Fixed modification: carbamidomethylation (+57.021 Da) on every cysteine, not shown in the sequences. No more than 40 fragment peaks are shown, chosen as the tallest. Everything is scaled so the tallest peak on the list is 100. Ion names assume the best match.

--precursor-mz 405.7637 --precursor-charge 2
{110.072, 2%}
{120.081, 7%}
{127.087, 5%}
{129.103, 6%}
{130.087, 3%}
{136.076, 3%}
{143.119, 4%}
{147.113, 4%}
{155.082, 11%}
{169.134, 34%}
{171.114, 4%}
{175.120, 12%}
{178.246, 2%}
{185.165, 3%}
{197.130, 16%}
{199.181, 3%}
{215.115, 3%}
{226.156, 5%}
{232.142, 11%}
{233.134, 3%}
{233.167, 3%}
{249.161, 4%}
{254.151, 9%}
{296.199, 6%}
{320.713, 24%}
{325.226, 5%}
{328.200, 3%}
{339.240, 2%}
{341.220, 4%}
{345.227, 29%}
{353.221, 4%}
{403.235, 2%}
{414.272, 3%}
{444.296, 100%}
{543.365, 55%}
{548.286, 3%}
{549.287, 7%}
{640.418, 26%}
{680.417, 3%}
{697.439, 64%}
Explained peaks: 444.30 is y4, 697.44 is y7, 543.37 is y5, 169.13 is internal PV-CO, 345.23 is y3, 640.42 is y6, 320.71 is y6++, 197.13 is internal PV, 175.12 is y1, 232.14 is y2, 155.08 is internal GP, 254.15 is internal GPV, 296.20 is internal PVV, 127.09 is internal GP-CO, 171.11 is b2, 143.12 is a2, 353.22 is internal GPVV, 680.42 is y7-NH3, 328.20 is y3-NH3, 215.12 is y2-NH3
Peptide: IGPVVIGR
Confidence in the match: secure, 99%
PTMs: none; Calculated mass: 809.5123 Da; Precursor mass error: +0.6 ppm; Cleavages seen: 7 of 7; Source protein: Cullin-associated NEDD8-dissociated protein 1 (cand-1, G5ED41); Precursor neutral mass: 809.513 Da

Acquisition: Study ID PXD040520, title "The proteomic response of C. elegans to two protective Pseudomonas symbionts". The sample under study is from Caenorhabditis elegans. Conditions of this sample: material: whole body; genotype: wild type; treatment: Pseudomonas lurida MYb11; time: 12 h post L4 (young adult); medium: peptone-free medium plates. Digestion: trypsin. Note that the data were acquired on Orbitrap Fusion Lumos with HCD fragmentation.